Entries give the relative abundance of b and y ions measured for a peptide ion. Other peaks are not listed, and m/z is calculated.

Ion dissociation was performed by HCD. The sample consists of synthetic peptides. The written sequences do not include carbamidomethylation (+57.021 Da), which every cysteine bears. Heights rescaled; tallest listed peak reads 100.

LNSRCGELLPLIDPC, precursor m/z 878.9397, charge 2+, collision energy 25
[
179.048 / 10 <y1>
276.101 / 100 <y2>
391.128 / 32 <y3>
504.212 / 2 <y4>
522.269 / 1 <b9²⁺>
570.795 / 7 <b10²⁺>
627.337 / 6 <b11²⁺>
631.298 / 1 <b5>
683.879 / 1 <b12²⁺>
714.349 / 25 <y6>
817.362 / 4 <b7>
827.433 / 2 <y7>
930.446 / 8 <b8>
1043.530 / 51 <b9>
1140.583 / 2 <b10>
1253.667 / 11 <b11>
1366.751 / 22 <b12>
1481.778 / 46 <b13>
]

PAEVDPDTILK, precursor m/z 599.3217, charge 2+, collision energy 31
[
147.113 / 29 <y1>
169.097 / 95 <b2>
260.197 / 30 <y2>
298.140 / 87 <b3>
373.281 / 7 <y3>
397.208 / 26 <b4>
401.221 / 2 <y7²⁺>
474.329 / 20 <y4>
512.235 / 45 <b5>
515.277 / 2 <y9²⁺>
589.356 / 2 <y5>
686.408 / 100 <y6>
724.315 / 4 <b7>
801.435 / 48 <y7>
825.362 / 11 <b8>
900.504 / 36 <y8>
938.447 / 6 <b9>
1029.546 / 52 <y9>
1100.583 / 45 <y10>
]

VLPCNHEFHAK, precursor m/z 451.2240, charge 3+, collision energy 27
[
147.113 / 3 <y1>
213.160 / 11 <b2>
218.150 / 5 <y2>
355.209 / 2 <y3>
384.693 / 1 <y6²⁺>
441.714 / 1 <y7²⁺>
502.277 / 4 <y4>
521.730 / 8 <y8²⁺>
570.256 / 100 <y9²⁺>
626.798 / 4 <y10²⁺>
631.320 / 3 <y5>
768.379 / 2 <y6>
882.422 / 4 <y7>
1042.452 / 2 <y8>
]

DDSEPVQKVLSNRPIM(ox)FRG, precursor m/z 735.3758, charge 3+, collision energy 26
[
231.061 / 14 <b2>
318.093 / 11 <b3>
447.136 / 6 <b4>
547.282 / 3 <y9²⁺>
603.824 / 7 <y10²⁺>
653.358 / 18 <y11²⁺>
717.406 / 23 <y12²⁺>
736.381 / 5 <y6>
781.435 / 23 <y13²⁺>
830.969 / 8 <y14²⁺>
879.496 / 100 <y15²⁺>
944.017 / 7 <y16²⁺>
987.533 / 12 <y17²⁺>
]

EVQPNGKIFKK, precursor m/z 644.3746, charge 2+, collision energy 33
[
147.113 / 24 <y1>
229.118 / 11 <b2>
275.208 / 8 <y2>
357.177 / 9 <b3>
422.276 / 8 <y3>
466.290 / 11 <y8²⁺>
535.360 / 7 <y4>
720.477 / 6 <y6>
834.520 / 10 <y7>
931.572 / 100 <y8>
]